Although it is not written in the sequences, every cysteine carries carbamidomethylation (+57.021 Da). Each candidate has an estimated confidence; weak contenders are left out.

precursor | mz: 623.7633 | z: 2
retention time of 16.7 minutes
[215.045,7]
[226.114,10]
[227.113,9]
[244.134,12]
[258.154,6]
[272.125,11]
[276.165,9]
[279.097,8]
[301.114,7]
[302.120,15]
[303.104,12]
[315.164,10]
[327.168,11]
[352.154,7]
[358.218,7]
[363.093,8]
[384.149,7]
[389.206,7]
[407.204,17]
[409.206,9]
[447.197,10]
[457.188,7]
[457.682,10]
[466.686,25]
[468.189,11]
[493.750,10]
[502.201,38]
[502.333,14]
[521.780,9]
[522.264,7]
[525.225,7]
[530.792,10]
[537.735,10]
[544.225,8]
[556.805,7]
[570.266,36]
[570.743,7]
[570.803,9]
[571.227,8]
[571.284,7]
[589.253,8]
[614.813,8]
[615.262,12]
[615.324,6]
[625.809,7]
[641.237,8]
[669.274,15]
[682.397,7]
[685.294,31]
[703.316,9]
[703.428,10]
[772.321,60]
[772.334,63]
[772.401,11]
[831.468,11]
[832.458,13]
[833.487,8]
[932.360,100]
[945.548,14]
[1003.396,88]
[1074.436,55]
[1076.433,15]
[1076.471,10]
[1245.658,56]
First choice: ATAACSDYMTR
Estimated confidence: high
Mods: only the fixed ones
Chemical formula: C49H79N15O19S2
Calculated monoisotopic mass: 1245.5118 Da
Error: +0.2 ppm
Matched intensity: 51%
Bonds covered: 8 of 10
Taxon: Flavobacterium johnsoniae
Observed mass: 1245.512 Da
Order not shown by the fragments: A1-T2, T10-R11
Assigned peaks:
226.114  b3-H2O
244.134  b3
258.154  y2-H2O
276.165  y2
279.097  DY internal
315.164  b4
407.204  y3
457.188  b5-H2O
457.682  y7-H2O(2+)
466.686  y7(2+)
502.201  y8(2+)
544.225  b6-H2O
570.266  y4
615.262  precursor-NH3(2+)
685.294  y5
772.334  y6
932.360  y7
1003.396  y8
1074.436  y9

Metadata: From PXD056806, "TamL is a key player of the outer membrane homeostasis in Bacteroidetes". The sample derives from Flavobacterium johnsoniae. Experimental condition: medium: CYE medium. Digestion protease: trypsin. Acquisition instrument: timsTOF Pro.